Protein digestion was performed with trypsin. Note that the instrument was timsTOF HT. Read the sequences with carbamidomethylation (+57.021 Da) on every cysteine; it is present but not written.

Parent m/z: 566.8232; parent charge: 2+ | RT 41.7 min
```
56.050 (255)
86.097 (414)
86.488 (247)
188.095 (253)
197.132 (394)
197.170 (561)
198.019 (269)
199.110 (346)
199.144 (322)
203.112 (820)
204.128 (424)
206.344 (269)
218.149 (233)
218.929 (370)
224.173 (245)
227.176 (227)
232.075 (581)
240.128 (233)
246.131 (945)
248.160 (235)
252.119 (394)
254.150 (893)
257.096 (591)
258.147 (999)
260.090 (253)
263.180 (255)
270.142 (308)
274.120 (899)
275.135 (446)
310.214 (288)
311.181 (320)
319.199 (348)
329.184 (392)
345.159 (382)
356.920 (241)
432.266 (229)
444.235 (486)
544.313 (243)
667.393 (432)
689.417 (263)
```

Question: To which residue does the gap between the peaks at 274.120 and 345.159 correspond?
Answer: The spacing of 71.039 matches alanine (A), whose residue mass is 71.037.

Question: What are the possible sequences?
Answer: LCAVGTVLTAK
Match confidence: 0.98

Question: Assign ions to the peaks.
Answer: 218.149 is y(2) +AK | 319.199 is y(3) +T | 689.417 is y(7) | 274.120 is b(2) +LC | 345.159 is b(3) +A | 444.235 is b(4) +V | 246.131 is a(2) | 329.184 is int. AVGT | 86.097 is imm L/I

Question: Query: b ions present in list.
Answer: b2, b3 and b4.

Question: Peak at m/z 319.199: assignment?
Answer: m/z: 319.199 | Ion: y(3) | Description: the last 3 residues (TAK), charge 1+

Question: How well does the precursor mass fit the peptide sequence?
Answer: The error is -0.3 ppm relative to the theoretical m/z of 566.8234.